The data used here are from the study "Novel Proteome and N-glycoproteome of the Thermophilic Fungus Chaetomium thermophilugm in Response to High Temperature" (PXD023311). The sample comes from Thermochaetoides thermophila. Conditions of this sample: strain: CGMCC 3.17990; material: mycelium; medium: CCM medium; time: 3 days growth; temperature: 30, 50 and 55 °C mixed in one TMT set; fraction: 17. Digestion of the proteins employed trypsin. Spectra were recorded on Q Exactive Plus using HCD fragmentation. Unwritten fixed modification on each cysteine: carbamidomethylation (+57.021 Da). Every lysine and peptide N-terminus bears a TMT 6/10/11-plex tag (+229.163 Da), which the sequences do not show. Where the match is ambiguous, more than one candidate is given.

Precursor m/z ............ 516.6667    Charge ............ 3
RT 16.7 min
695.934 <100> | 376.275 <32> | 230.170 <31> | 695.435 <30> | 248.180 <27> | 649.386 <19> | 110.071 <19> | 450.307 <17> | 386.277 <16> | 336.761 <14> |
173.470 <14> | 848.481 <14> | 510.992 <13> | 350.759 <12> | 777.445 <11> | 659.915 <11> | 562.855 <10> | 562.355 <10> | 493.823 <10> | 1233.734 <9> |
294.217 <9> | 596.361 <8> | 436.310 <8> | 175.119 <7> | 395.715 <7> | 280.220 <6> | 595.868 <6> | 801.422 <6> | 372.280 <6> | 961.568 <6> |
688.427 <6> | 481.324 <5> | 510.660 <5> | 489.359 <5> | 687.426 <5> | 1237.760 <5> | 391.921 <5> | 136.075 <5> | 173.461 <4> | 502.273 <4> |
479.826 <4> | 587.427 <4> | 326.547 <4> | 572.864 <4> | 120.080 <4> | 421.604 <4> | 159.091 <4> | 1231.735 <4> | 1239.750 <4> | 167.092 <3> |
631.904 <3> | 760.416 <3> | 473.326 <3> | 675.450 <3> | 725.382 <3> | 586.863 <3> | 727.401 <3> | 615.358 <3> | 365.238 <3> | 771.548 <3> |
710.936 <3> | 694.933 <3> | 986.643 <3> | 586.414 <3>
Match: KIAQSWK, 99%
Formula: C64[13C]12H125N14[15N]3O16
Calculated monoisotopic mass: 1546.9804 Da
Intensity explained: 36%
Bonds covered: 6 of 6
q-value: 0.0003
Source protein: Exportin-T (CTHT_0070330, G0SHK4)
Residues: 189-195
Measured neutral mass: 1546.978 Da
Peak assignments: immonium W at 159.09, cleaved tag at 230.17, b1++ at 294.22, b2++ at 350.76, y1 at 376.28, b3++ at 386.28, b4++ at 450.31, b5++ at 493.82, prec-H2O+++ at 510.66, prec-NH3+++ at 510.99, y2 at 562.36, b6++ at 586.86, b1 at 587.43, y3 at 649.39, y4-NH3 at 760.42, b3 at 771.55, y4 at 777.45, y5 at 848.48, y6 at 961.57, b5 at 986.64